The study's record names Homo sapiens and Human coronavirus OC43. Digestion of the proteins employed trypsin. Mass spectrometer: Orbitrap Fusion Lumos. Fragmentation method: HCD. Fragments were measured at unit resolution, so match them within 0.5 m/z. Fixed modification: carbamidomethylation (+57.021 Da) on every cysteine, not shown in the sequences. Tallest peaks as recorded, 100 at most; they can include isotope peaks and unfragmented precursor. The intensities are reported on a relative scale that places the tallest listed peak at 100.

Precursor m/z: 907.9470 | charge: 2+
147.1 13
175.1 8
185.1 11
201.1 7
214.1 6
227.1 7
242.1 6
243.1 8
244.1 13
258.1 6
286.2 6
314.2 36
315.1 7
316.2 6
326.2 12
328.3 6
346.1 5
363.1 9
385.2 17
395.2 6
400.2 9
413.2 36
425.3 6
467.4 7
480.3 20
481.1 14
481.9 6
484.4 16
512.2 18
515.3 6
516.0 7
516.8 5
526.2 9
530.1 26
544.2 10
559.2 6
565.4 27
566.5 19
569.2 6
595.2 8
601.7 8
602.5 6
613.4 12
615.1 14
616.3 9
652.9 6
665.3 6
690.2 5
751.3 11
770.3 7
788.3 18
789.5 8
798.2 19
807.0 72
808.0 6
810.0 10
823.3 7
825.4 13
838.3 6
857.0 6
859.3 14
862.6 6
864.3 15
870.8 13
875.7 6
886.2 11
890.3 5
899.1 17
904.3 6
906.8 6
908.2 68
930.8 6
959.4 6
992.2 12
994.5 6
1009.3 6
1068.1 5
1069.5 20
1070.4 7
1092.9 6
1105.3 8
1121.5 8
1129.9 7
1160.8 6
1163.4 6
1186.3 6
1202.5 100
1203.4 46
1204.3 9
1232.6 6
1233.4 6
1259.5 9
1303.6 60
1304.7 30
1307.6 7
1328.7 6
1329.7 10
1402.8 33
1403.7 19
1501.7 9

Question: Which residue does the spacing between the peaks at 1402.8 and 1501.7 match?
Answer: The peaks are 98.9 apart, matching valine (V) with residue mass 99.1.

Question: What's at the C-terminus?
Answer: Arginine (R).

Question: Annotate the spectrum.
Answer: 175.1 is y(1)+ +R, 751.3 is y(5)+, 864.3 is y(6)+ +L, 1202.5 is y(9)+ +PLQ, 1303.6 is y(10)+ +T, 1402.8 is y(11)+ +V, 1501.7 is y(12)+ +V, 185.1 is b(2)+ +SP, 314.2 is b(3)+ +E, 413.2 is b(4)+ +V, 512.2 is b(5)+ +V, 613.4 is b(6)+ +T, 823.3 is b(8)+ +PL, 807.0 is y(13)-H2O++, 395.2 is b(4)-H2O+, 595.2 is b(6)-H2O+, 385.2 is a(4)+, 484.4 is a(5)+, 899.1 is prec-H2O++, 1203.4 is y(9)+ 13C, 1304.7 is y(10)+ 13C, 1403.7 is y(11)+ 13C

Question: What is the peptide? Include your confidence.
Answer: SPEVVTPLQLQCCQR
Confidence: 0.99